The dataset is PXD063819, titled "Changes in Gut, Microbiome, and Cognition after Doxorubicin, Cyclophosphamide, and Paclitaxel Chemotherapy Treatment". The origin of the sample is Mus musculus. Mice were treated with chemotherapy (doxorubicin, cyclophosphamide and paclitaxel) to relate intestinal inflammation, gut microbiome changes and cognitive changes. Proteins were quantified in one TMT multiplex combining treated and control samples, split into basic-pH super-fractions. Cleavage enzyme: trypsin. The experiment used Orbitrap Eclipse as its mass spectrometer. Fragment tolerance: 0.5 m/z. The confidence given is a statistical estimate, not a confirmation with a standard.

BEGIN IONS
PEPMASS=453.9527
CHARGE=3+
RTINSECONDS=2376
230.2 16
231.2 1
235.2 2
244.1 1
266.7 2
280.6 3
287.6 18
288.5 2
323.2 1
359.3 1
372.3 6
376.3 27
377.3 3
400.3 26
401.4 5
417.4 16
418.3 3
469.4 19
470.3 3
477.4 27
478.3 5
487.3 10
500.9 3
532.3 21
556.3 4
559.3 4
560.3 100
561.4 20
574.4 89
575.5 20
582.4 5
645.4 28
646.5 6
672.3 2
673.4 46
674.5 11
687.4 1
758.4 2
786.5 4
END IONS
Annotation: {"y3++": 287.6, "a2": 372.3, "y1": 376.3, "y1 M+1": 377.3, "b2": 400.3, "b2 M+1": 401.4, "y2": 477.4, "y2 M+1": 478.3, "a3": 532.3, "y3-H2O": 556.3, "b3": 560.3, "b3 M+1": 561.4, "y3": 574.4, "y3 M+1": 575.5, "b4": 673.4, "b4 M+1": 674.5, "b5": 786.5}
Best candidate: [TMT6plex]-GLC[Carbamidomethyl]IIPTK[TMT6plex] - very high, 99%
Modifications: a TMT 6/10/11-plex tag on the N-terminus, carbamidomethylation on C3 and a TMT 6/10/11-plex tag on K8
Explained intensity: 77%
Bonds covered: 6 of 7
Organism: Mus musculus
Observed mass: 1358.836 Da
Residues whose order the peaks leave open: G1-L2